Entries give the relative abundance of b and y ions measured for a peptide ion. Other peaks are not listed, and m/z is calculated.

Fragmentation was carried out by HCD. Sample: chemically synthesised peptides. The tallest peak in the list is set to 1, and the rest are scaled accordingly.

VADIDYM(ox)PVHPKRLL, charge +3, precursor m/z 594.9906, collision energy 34
(132.102; 0.010) y1;
(171.113; 0.500) b2;
(286.140; 0.550) b3;
(313.721; 0.020) y5^2;
(382.250; 0.190) y6^2;
(401.287; 0.100) y3;
(480.311; 0.420) y8^2;
(514.251; 0.010) b5;
(529.382; 0.030) y4;
(553.829; 0.150) y9^2;
(626.435; 1.000) y5;
(635.360; 0.240) y10^2;
(692.874; 0.300) y11^2;
(749.416; 0.090) y12^2;
(763.494; 0.390) y6;
(806.929; 0.130) y13^2;
(842.448; 0.090) y14^2;
(862.562; 0.070) y7;
(959.615; 0.930) y8;
(1106.650; 0.060) y9;
(1269.714; 0.010) y10;
(1384.741; 0.020) y11

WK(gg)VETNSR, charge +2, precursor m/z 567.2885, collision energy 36
(175.119; 0.050) y1;
(262.151; 0.020) y2;
(376.194; 0.030) y3;
(429.224; 0.030) b2;
(474.249; 0.030) y7^2;
(477.242; 0.170) y4;
(528.293; 0.030) b3;
(606.284; 0.350) y5;
(705.353; 1.000) y6;
(947.490; 0.240) y7

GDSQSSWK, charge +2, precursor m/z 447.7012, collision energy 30
(147.113; 0.470) y1;
(173.056; 0.350) b2;
(260.088; 0.050) b3;
(333.192; 0.310) y2;
(361.677; 0.070) y6^2;
(420.224; 0.240) y3;
(507.256; 1.000) y4;
(635.315; 0.180) y5;
(722.347; 0.640) y6

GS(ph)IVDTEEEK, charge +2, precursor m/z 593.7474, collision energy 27
(147.113; 0.040) y1;
(225.027; 0.020) b2;
(276.155; 0.080) y2;
(338.111; 0.010) b3;
(405.198; 0.040) y3;
(425.195; 0.010) y7^2;
(481.737; 0.010) y8^2;
(534.241; 0.060) y4;
(635.288; 0.210) y5;
(750.315; 0.970) y6;
(849.384; 1.000) y7;
(962.468; 0.040) y8

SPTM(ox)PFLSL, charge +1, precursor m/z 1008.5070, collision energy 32
(185.092; 0.110) b2;
(219.134; 0.100) y2;
(286.140; 0.230) b3;
(332.218; 0.120) y3;
(433.175; 0.970) b4;
(576.339; 1.000) y5;
(677.296; 0.250) b6;
(790.380; 0.200) b7

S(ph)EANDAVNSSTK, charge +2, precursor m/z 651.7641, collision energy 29
(147.113; 0.040) y1;
(248.160; 0.050) y2;
(297.048; 0.110) b2;
(335.193; 0.070) y3;
(368.085; 0.110) b3;
(422.225; 0.120) y4;
(468.225; 0.030) y9^2;
(503.744; 0.050) y10^2;
(536.267; 0.410) y5;
(635.336; 0.360) y6;
(706.373; 0.370) y7;
(821.400; 0.350) y8;
(935.443; 1.000) y9;
(1006.480; 0.260) y10;
(1135.523; 0.020) y11

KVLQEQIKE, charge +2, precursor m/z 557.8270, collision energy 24
(148.060; 0.127) y1;
(228.171; 0.197) b2;
(276.155; 0.563) y2;
(341.255; 0.127) b3;
(363.711; 0.042) b6^2;
(389.239; 0.085) y3;
(469.313; 0.056) b4;
(484.300; 0.155) b8^2;
(517.298; 0.099) y4;
(598.356; 0.085) b5;
(646.341; 0.127) y5;
(726.414; 0.197) b6;
(774.399; 0.155) y6;
(839.499; 1.000) b7;
(887.483; 0.563) y7;
(967.594; 0.070) b8;
(986.552; 0.310) y8

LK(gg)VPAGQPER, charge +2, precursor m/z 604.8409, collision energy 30
(175.119; 0.020) y1;
(356.229; 0.120) b2;
(377.696; 0.030) y7^2;
(401.214; 0.040) y3;
(427.230; 0.020) y8^2;
(455.298; 0.250) b3;
(548.299; 0.020) y9^2;
(586.294; 0.030) y5;
(657.331; 0.020) y6;
(754.384; 1.000) y7;
(808.468; 0.010) b7;
(853.453; 0.400) y8

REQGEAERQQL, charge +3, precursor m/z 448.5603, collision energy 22
(132.102; 0.140) y1;
(207.608; 0.030) b3^2;
(236.119; 0.030) b4^2;
(260.160; 0.020) y2;
(286.151; 0.070) b2;
(300.640; 0.150) b5^2;
(336.159; 0.050) b6^2;
(372.704; 0.040) y6^2;
(400.680; 0.010) b7^2;
(414.210; 0.170) b3;
(471.231; 0.270) b4;
(478.731; 0.110) b8^2;
(542.760; 0.380) b9^2;
(544.320; 0.080) y4;
(600.274; 0.420) b5;
(606.789; 1.000) b10^2;
(671.311; 0.100) b6;
(673.363; 0.130) y5;
(744.400; 0.210) y6

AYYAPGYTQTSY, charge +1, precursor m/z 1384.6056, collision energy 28
(235.108; 0.030) b2;
(370.161; 0.010) y3;
(398.171; 0.090) b3;
(469.208; 0.040) b4;
(498.219; 0.020) y4;
(566.261; 0.010) b5;
(599.267; 0.030) y5;
(623.282; 0.030) b6;
(762.330; 0.010) y6;
(786.346; 0.070) b7;
(887.393; 0.040) b8;
(916.405; 1.000) y8;
(987.442; 0.150) y9;
(1015.452; 0.020) b9;
(1116.500; 0.020) b10;
(1150.505; 0.010) y10

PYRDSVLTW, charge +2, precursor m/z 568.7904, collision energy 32
(205.097; 0.720) y1;
(306.145; 0.710) y2;
(310.145; 0.050) b5^2;
(359.680; 0.080) b6^2;
(416.222; 0.100) b7^2;
(417.224; 0.070) b3;
(466.745; 0.050) b8^2;
(532.251; 0.070) b4;
(619.283; 0.140) b5;
(718.352; 0.820) b6;
(831.436; 1.000) b7;
(876.457; 0.050) y7;
(932.484; 0.420) b8;
(1039.521; 0.040) y8

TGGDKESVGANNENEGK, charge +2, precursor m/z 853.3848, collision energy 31
(147.113; 0.040) y1;
(159.076; 0.030) b2;
(204.134; 0.370) y2;
(216.098; 0.020) b3;
(331.125; 0.230) b4;
(333.177; 0.140) y3;
(447.220; 0.240) y4;
(459.220; 0.180) b5;
(576.262; 0.100) y5;
(588.262; 0.410) b6;
(630.279; 0.040) b13^2;
(675.294; 0.260) b7;
(688.326; 0.290) y13^2;
(690.305; 0.110) y6;
(751.821; 0.040) b15^2;
(774.363; 0.620) b8;
(802.861; 0.160) y16^2;
(804.348; 0.190) y7;
(831.384; 0.210) b9;
(875.385; 0.160) y8;
(902.421; 0.110) b10;
(932.407; 1.000) y9;
(1016.464; 0.100) b11;
(1031.475; 0.250) y10;
(1118.507; 0.640) y11;
(1247.550; 0.340) y12;
(1259.550; 0.100) b13;
(1373.593; 0.040) b14;
(1502.635; 0.100) b15

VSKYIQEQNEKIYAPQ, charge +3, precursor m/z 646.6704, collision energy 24
(147.076; 0.192) y1;
(244.129; 1.000) y2;
(315.166; 0.077) y3;
(315.203; 0.019) b3;
(424.729; 0.019) y7^2;
(478.266; 0.038) b4;
(545.780; 0.019) y9^2;
(591.350; 0.096) b5;
(674.349; 0.038) b11^2;
(719.409; 0.135) y6;
(730.891; 0.096) b12^2;
(812.422; 0.173) b13^2;
(847.941; 0.692) b14^2;
(848.451; 0.654) y7;
(896.467; 0.058) b15^2;
(962.494; 0.019) y8;
(1090.553; 0.019) y9;
(1219.595; 0.058) y10